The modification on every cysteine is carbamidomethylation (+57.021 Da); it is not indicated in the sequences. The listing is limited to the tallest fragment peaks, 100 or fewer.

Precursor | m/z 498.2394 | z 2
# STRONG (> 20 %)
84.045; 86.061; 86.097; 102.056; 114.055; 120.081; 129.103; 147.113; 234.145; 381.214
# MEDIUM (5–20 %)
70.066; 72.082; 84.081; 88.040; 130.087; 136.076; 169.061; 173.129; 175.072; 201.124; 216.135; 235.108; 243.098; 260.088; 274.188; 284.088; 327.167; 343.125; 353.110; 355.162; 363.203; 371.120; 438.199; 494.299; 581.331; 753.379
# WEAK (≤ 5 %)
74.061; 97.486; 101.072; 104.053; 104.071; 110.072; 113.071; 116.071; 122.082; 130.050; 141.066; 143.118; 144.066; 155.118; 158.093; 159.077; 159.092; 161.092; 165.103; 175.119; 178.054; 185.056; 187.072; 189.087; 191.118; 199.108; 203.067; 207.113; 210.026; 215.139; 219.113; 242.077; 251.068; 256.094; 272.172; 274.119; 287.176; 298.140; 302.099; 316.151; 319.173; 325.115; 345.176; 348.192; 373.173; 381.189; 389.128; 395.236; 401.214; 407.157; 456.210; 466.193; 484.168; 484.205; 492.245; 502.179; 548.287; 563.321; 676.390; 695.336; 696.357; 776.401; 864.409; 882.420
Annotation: 147.11 is y(1) +K, 234.15 is y(2) +S, 381.21 is y(3) +F, 494.30 is y(4) +I, 581.33 is y(5) +S, 696.36 is y(6) +D, 753.38 is y(7) +G, 882.42 is y(8) +E, 114.06 is b(1) +[Acetyl]-A, 243.10 is b(2) +E, 502.18 is b(5) +GDS, 129.10 is y(1)-H2O, 130.09 is y(1)-NH3, 216.14 is y(2)-H2O, 363.20 is y(3)-H2O, 563.32 is y(5)-H2O, 864.41 is y(8)-H2O, 484.17 is b(5)-H2O, 86.06 is a(1), 159.08 is int EG-CO, 169.06 is int EG-H2O, 173.13 is int SI-CO, 175.07 is int DS-CO, 185.06 is int DS-H2O, 187.07 is int EG, 201.12 is int SI, 203.07 is int DS, 207.11 is int FS-CO, 235.11 is int FS, 242.08 is int GDS-H2O, 260.09 is int GDS, 284.09 is int EGD-H2O, 298.14 is int DSI-H2O, 302.10 is int EGD, 316.15 is int DSI, 348.19 is int SIF, 373.17 is int GDSI, 389.13 is int EGDS, 84.05 is imm E-H2O, 84.08 is imm K-NH3, 86.10 is imm L/I, 88.04 is imm D, 102.06 is imm E, 120.08 is imm F
Putative peptide: [Acetyl]-AEGDSIFSK 99%
Mods: acetylation on the N-terminus; Molecular formula: C43H66N10O17; Mass error: +3.5 ppm; Matched intensity: 76%; Order taken from the database: none

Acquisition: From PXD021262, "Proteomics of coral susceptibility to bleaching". Sample details: organism: Montipora capitata; material: coral tissue and skeletal matrix. Proteins were subjected to digestion with trypsin. Mass spectrometer: Q Exactive. Fragmentation method: HCD.